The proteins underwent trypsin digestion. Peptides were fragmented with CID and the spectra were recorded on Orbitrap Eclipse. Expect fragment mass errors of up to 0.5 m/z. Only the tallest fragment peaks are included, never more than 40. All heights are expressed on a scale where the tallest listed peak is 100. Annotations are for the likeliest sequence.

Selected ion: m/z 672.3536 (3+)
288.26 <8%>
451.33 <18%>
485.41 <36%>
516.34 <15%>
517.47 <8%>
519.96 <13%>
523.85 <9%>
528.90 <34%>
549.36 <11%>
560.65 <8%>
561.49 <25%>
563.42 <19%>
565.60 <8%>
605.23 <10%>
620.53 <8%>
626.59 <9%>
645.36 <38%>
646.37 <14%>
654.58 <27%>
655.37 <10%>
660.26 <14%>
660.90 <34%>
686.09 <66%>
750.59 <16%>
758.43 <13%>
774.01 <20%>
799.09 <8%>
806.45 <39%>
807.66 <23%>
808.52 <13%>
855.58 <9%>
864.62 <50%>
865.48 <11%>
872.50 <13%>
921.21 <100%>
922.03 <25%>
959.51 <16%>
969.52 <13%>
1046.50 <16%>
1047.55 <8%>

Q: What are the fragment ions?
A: 288.26 = y2 | 485.41 = b5^2+ | 516.34 = y4 | 523.85 = y9^2+ | 528.90 = b6^2+ | 549.36 = b2 | 563.42 = b7-18^2+ | 605.23 = y10^2+ | 620.53 = b8-18^2+ | 645.36 = y5 | 646.37 = y5 iso1 | 686.09 = b9^2+ | 750.59 = b10^2+ | 758.43 = y6 | 799.09 = b11-18^2+ | 806.45 = b4 | 855.58 = b12-18^2+ | 864.62 = b12^2+ | 872.50 = y7 | 921.21 = b13^2+ | 959.51 = y8 | 969.52 = b5 | 1046.50 = y9 | 1047.55 = y9 iso1

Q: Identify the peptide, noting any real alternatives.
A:
- (+304.21)-MLEQYSSNLEDLIR (99%)

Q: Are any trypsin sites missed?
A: None.

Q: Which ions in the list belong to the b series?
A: b2, b4, b5, b6, b9, b10, b12 and b13.

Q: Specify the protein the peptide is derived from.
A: Retinal guanylyl cyclase 1 (GUCY2D, Q02846), residues 823 to 836; the same sequence is also encoded elsewhere (other genes: 1).